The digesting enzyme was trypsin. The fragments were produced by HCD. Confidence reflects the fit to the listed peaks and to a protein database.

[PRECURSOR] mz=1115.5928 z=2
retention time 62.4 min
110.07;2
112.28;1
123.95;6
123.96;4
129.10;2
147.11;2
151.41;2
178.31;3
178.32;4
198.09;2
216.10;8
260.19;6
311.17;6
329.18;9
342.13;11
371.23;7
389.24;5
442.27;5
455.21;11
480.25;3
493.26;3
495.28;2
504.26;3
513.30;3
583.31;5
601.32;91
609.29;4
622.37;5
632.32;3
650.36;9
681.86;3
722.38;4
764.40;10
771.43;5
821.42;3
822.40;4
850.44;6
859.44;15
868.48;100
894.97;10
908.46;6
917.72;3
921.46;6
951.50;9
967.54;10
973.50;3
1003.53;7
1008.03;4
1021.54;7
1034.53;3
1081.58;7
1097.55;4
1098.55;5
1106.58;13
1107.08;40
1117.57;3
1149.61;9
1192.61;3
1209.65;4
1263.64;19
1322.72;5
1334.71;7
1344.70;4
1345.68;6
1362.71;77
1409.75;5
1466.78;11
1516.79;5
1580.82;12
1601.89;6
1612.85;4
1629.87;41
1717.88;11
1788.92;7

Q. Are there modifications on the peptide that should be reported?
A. No, nothing to report.

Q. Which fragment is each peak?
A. imm(H) = 110.07, y1-H2O = 129.10, y1 = 147.11, b2-H2O = 198.09, b2 = 216.10, y2 = 260.19, b3-H2O = 311.17, b3 = 329.18, int PDE = 342.13, y3-H2O = 371.23, y3 = 389.24, b4 = 442.27, int IPDE = 455.21, int PGIPD = 480.25, y4 = 504.26, b5 = 513.30, y5-H2O = 583.31, y5 = 601.32, int PGIPDE = 609.29, a6 = 622.37, b12++ = 632.32, b6 = 650.36, b13++ = 681.86, b7 = 764.40, y7 = 771.43, b8 = 821.42, y16-H2O++ = 850.44, y16++ = 859.44, y8 = 868.48, y17++ = 894.97, b9 = 908.46, y18++ = 951.50, y9 = 967.54, b10-H2O = 1003.53, y19++ = 1008.03, b10 = 1021.54, y10 = 1081.58, precursor-H2O++ = 1106.58, precursor-NH3++ = 1107.08, b11 = 1149.61, y11-NH3 = 1192.61, y11 = 1209.65, b12 = 1263.64, y12 = 1322.72, a13 = 1334.71, b13-H2O = 1344.70, b13-NH3 = 1345.68, b13 = 1362.71, y13 = 1409.75, y14 = 1466.78, b15 = 1516.79, y15 = 1580.82, b16-NH3 = 1612.85, b16 = 1629.87, y16 = 1717.88, y17 = 1788.92

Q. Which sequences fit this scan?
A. NTIIAHNGSIQNVPGIPDELK
Match confidence: 99%
Competing matches: n/a